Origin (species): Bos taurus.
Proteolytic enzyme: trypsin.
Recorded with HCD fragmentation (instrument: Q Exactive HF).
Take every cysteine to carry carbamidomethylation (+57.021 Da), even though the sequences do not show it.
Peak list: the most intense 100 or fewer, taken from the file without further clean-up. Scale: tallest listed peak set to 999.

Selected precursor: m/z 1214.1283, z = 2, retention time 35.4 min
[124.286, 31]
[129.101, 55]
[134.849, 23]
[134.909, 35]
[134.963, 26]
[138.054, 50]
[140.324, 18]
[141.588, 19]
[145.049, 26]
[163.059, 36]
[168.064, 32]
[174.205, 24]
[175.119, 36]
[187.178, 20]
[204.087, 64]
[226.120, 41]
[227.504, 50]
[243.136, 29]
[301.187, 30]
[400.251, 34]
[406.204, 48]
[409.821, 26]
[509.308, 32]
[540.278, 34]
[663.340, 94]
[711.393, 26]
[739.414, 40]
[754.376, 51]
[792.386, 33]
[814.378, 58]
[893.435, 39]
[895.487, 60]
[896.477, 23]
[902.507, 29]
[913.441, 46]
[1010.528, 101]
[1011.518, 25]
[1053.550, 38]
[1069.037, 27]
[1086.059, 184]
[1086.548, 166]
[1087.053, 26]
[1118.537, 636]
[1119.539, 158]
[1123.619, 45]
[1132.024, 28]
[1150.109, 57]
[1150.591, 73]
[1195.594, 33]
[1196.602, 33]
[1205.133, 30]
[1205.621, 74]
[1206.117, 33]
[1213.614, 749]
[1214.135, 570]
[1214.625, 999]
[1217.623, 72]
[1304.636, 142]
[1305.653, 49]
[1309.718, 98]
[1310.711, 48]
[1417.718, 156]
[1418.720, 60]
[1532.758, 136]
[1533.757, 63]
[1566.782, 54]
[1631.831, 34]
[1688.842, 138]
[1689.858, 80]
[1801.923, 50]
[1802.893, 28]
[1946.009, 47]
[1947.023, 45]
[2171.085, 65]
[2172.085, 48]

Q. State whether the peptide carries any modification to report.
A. Negative.

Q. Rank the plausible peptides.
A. GAKPQGSLGVDISVPQTEGSISGSR [confident]

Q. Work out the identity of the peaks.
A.
175.119: y1
226.120: internal PQ
406.204: y4
540.278: internal PQGSLG
663.340: y7
739.414: b8
792.386: y8
893.435: y9
895.487: b10
1010.528: b11
1011.518: b21++
1086.059: y22++
1118.537: y11
1119.539: y11 13C
1123.619: b12
1150.109: y23++
1205.133: p-H2O++
1205.621: p-NH3++
1206.117: p-NH3++ 13C
1214.135: p++
1217.623: y12
1304.636: y13
1309.718: b14
1310.711: b14 13C
1417.718: y14
1418.720: y14 13C
1532.758: y15
1533.757: y15 13C
1631.831: y16
1688.842: y17
1689.858: y17 13C
1801.923: y18
1946.009: y20
1947.023: y20 13C
2171.085: y22
2172.085: y22 13C

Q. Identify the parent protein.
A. AHNAK nucleoprotein (AHNAK, A0A3Q1NE82), residues 390 to 414.

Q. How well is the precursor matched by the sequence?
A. Expected m/z 1214.1273; deviation +0.8 ppm.

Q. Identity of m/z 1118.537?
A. m/z 1118.537 corresponds to y11, i.e. the last 11 residues (PQTEGSISGSR), charge 1+.